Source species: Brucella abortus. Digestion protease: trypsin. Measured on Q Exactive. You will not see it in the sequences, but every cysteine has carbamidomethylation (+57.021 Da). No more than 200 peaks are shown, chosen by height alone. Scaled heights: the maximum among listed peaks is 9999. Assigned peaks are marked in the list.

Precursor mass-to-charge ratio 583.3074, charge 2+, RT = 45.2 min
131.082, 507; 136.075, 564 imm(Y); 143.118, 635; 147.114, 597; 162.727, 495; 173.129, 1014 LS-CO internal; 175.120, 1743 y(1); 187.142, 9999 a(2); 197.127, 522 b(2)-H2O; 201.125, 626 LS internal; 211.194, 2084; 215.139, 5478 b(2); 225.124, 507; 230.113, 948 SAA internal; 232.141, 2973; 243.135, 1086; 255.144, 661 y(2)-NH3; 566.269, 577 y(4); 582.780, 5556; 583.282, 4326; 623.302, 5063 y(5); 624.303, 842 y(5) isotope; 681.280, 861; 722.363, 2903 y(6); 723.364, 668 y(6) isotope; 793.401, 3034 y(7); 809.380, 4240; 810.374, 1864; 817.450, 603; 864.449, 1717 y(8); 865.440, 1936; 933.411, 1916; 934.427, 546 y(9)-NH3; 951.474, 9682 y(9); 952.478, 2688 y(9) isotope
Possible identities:
  TLSAAVGYMPR, probability 99%
Formula: C51H84N14O15S | Calculated monoisotopic mass: 1164.5961 Da | Precursor error: +3.5 ppm | Bonds covered: 7 of 10 | From protein: Erythritol catabolism regulatory protein EryD (eryD, Q2YIQ4) | Location: 120-130 | Neutral mass: 1164.600 Da